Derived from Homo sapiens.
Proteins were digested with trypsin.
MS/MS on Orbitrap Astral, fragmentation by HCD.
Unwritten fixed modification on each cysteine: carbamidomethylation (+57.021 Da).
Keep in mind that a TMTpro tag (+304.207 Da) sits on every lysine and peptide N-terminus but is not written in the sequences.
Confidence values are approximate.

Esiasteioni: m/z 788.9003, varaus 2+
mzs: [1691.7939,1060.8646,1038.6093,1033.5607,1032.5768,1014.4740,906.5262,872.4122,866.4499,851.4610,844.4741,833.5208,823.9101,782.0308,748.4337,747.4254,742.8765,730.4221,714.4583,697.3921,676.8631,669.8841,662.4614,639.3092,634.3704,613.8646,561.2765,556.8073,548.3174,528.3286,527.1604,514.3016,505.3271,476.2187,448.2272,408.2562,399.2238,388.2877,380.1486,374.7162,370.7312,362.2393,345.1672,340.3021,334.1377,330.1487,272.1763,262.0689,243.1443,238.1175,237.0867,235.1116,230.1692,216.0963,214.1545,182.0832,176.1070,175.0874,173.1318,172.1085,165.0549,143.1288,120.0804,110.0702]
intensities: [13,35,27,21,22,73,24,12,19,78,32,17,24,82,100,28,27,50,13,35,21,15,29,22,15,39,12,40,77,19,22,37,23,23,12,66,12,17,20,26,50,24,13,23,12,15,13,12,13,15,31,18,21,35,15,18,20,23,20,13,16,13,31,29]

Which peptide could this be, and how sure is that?
GWLSIDGFTNY - 0.99

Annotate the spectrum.
120.0804 [immonium F]; 182.0832 [y(1)]; 362.2393 [b(1)]; 380.1486 [y(3)-NH3]; 548.3174 [b(2)]; 730.4221 [b(4)-H2O]; 748.4337 [b(4)]; 1033.5607 [b(7)]

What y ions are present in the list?
y1.

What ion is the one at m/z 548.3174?
At m/z 548.3174: b(2), corresponding to the first 2 residues (GW), charge 1+.